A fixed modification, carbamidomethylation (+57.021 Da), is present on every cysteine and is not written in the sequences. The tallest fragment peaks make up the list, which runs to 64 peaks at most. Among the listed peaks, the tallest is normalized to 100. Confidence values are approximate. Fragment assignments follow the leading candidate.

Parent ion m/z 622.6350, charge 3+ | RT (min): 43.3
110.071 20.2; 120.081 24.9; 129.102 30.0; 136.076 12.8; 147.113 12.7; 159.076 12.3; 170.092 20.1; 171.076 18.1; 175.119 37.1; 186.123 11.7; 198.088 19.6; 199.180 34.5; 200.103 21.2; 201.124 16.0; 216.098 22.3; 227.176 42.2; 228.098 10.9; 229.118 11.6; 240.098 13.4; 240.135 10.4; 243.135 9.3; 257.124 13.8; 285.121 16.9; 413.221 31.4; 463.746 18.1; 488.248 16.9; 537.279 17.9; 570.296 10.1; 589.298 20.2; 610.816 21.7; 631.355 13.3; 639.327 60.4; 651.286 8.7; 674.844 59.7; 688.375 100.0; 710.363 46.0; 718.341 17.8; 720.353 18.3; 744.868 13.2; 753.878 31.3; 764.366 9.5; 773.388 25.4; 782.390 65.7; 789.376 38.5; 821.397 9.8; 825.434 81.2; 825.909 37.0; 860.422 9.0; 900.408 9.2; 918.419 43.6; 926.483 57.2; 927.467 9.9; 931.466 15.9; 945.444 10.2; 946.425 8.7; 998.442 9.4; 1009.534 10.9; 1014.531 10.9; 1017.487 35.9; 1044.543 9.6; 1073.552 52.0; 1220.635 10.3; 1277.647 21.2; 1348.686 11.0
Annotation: 110.071: imm. H, 120.081: imm. F, 159.076: int(GT), 175.119: y1, 198.088: b3-H2O, 200.103: int(AAG), 216.098: b3, 285.121: b4-H2O, 413.221: y8^2+, 463.746: y9^2+, 537.279: y10^2+, 610.816: y11^2+, 631.355: y6, 639.327: y12^2+, 674.844: y13^2+, 688.375: y7, 710.363: y14^2+, 744.868: y15-H2O^2+, 753.878: y15^2+, 773.388: y16-H2O^2+, 782.390: y16^2+, 825.434: y8, 825.909: y17^2+, 926.483: y9, 1073.552: y10, 1277.647: y12, 1348.686: y13
Putative IDs:
1. GGTSGSAAGFFTHGGVQTAR	0.99
Mods: none
Theoretical neutral mass: 1864.8816 Da
Error: +0.8 ppm
Bond coverage: 13 of 19
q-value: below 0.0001
Source protein: Uncharacterized protein (TGME49_232680, A0A125YGE8)
Precursor neutral mass: 1864.883 Da
Probably co-isolated: LLVEAETPTDR [z=2] - 227.176: b2, 488.248: y4, 589.298: y5, 718.341: y6, 789.376: y7, 918.419: y8, 1017.487: y9

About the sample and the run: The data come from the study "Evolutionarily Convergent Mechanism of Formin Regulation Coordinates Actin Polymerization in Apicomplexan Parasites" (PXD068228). organism=Toxoplasma gondii ME49. Experimental condition: strain: ME49; extract: in-gel tryptic digest. Proteins were cut into peptides with trypsin. Data acquired on Orbitrap Eclipse.